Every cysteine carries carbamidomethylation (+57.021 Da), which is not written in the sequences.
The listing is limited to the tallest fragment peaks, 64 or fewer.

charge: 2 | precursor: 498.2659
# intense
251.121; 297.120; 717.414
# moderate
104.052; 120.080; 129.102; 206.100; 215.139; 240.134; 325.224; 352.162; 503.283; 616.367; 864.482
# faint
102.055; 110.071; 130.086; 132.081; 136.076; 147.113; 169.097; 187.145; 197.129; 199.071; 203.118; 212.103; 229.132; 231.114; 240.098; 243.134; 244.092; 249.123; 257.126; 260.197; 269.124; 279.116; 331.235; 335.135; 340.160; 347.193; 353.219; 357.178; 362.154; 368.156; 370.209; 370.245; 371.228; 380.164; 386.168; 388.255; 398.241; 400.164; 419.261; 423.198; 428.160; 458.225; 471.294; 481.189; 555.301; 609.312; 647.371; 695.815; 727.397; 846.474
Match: MFTIDQIK - 99%
Modified residues: none
Explained intensity: 53%
Bond coverage: 7 of 7
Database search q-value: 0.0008
Source protein: Phage envelope protein-like protein (Fjoh_2625, A5FGM1)
Protein positions: 1-8
Protein's organism: Flavobacterium johnsoniae
Order taken from the database: none
Ions assigned: 147.113 (y1) | 260.197 (y2) | 388.255 (y3) | 503.283 (y4) | 616.367 (y5) | 717.414 (y6) | 864.482 (y7) | 279.116 (b2) | 380.164 (b3) | 129.102 (y1-H2O) | 130.086 (y1-NH3) | 370.245 (y3-H2O) | 371.228 (y3-NH3) | 846.474 (y7-H2O) | 362.154 (b3-H2O) | 251.121 (a2) | 187.145 (TI-CO internal) | 197.129 (TI-H2O internal) | 215.139 (TI internal) | 231.114 (FT-H2O internal) | 244.092 (DQ internal) | 249.123 (FT internal) | 357.178 (IDQ internal) | 458.225 (TIDQ internal) | 104.052 (imm(M)) | 120.080 (imm(F))

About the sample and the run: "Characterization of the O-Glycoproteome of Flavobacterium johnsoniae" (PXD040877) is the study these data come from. The origin of the sample is Flavobacterium johnsoniae UW101. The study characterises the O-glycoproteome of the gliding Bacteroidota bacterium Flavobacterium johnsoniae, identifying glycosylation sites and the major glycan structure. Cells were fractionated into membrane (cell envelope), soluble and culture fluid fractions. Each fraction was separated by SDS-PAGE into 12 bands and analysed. Sample conditions: strain: UW101; extract: SDS-PAGE gel bands, trypsin digest. The sample was digested using trypsin. Which instrument? Orbitrap Fusion Lumos.